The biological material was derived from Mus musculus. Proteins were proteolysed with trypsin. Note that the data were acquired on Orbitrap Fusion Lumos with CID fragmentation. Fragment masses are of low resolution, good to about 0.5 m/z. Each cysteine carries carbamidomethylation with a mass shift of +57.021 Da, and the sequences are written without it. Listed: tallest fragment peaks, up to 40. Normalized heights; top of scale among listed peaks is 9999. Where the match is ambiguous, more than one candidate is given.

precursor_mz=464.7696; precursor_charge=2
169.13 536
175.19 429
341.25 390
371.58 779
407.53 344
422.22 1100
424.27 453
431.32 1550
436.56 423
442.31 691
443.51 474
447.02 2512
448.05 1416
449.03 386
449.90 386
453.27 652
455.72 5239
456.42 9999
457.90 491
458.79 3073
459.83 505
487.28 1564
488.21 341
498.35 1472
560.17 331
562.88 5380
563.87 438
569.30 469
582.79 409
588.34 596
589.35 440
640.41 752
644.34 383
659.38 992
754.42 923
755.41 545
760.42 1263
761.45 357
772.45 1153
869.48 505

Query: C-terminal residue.
It is arginine (R).

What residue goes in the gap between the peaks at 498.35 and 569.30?
Difference 70.95, in line with alanine (A) (residue mass 71.04).

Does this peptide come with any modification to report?
No.

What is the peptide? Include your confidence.
RIVEAANR
Conf.: 99%

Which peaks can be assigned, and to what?
y1 (175.19) | y4 (431.32) | y6 (659.38) | y7 (772.45) | b4 (498.35) | b5 (569.30) | b6 (640.41) | b7 (754.42) | a3 (341.25) | prec-H2O++ (455.72)